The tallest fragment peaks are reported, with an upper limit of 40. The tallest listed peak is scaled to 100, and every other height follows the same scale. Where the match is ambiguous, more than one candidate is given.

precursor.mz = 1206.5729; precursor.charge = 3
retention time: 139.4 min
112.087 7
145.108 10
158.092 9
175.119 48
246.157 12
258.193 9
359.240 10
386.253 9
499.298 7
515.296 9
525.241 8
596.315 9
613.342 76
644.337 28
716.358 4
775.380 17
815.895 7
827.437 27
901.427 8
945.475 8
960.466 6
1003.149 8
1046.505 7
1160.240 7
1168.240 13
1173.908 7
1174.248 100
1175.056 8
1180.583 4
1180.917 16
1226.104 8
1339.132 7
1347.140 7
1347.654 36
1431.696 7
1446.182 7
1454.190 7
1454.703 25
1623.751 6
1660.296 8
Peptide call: (itraq4)-LQEEMLQREEAESTLQSFRQDVDNAS(ph)LAR (90%)
Chemical formula: C144[13C]3H242N44[15N]O57PS | Share of listed intensity explained: 52% | Protein match: Vimentin (Vim, P20152) | Location: 189-217 | Protein's organism: Mus musculus | Neutral mass: 3616.697 Da | Order not fixed by the main ion series: L6-E12, S13-D21, V22-D23, N24-S26
What each peak is: imm R-NH3 (112.087) | cleaved tag (145.108) | y1-NH3 (158.092) | y1 (175.119) | y2 (246.157) | b1 (258.193) | y3 (359.240) | b2 (386.253) | y5-H3PO4 (499.298) | b3 (515.296) | y6-H3PO4 (613.342) | b4 (644.337) | b5 (775.380) | b12 2+ (815.895) | y8-H3PO4 (827.437) | b14-NH3 2+ (901.427) | y17-H3PO4 2+ (945.475) | precursor-H3PO4 3+ (1173.908) | b21 2+ (1347.140) | b23 2+ (1454.190)

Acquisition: Sample source (organism): Mus musculus. Experimental condition: material: primary astrocytes; extract: singly phosphorylated peptides; fraction: 2. Digestion: trypsin. Instrument used: Q Exactive.